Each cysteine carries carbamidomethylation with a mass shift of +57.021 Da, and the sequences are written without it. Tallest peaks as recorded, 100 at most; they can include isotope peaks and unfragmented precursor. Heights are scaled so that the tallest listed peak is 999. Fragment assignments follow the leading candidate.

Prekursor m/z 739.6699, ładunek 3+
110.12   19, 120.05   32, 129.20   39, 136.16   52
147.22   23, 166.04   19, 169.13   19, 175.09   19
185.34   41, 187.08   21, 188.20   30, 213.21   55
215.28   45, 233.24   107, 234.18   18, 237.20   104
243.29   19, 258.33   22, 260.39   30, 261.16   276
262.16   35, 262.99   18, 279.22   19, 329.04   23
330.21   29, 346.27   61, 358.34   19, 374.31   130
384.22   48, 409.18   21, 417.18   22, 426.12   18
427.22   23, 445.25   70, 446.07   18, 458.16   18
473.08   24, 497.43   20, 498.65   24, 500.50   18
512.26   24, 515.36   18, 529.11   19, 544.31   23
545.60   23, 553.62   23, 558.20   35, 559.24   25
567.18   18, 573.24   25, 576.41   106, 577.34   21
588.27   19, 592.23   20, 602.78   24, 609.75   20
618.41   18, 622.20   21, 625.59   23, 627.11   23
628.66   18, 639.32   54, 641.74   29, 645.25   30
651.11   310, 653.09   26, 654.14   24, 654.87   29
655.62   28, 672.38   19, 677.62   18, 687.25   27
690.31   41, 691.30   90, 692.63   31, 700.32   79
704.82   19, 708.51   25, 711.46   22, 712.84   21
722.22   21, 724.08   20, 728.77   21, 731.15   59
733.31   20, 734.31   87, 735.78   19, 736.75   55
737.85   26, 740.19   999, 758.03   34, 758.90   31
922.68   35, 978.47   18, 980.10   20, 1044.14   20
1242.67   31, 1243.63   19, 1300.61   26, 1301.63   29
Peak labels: 147.22 y1 | 567.18 y4 | 1300.61 y11 | 651.11 y11(2+) | 700.32 y12(2+) | 758.03 y13(2+) | 922.68 y16(2+) | 653.09 y17(3+) | 261.16 b2 | 374.31 b3 | 237.20 b4(2+) | 588.27 b5 | 576.41 y15-H2O(3+) | 233.24 a2 | 346.27 a3 | 445.25 a4 | 691.30 b18(3+) or y12-H2O(2+) | 110.12 H immonium | 120.05 F immonium | 136.16 Y immonium
Best hit: MEIVDDDVPSFHAHGYQEK
How sure: confident
PTMs: none
Elemental formula: C97H141N25O33S
Calculated monoisotopic mass: 2215.9844 Da
Share of listed intensity explained: 34%
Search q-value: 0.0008
Protein match: Beta-crystallin B2 (Crybb2, P62696)
Protein positions: 122-140
Precursor neutral mass: 2215.988 Da

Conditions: The analysed material came from Mus musculus. Proteins were digested with trypsin. Instrument: Orbitrap Fusion Lumos; fragmentation: HCD. Low-resolution MS/MS; allow 0.5 m/z on fragment masses.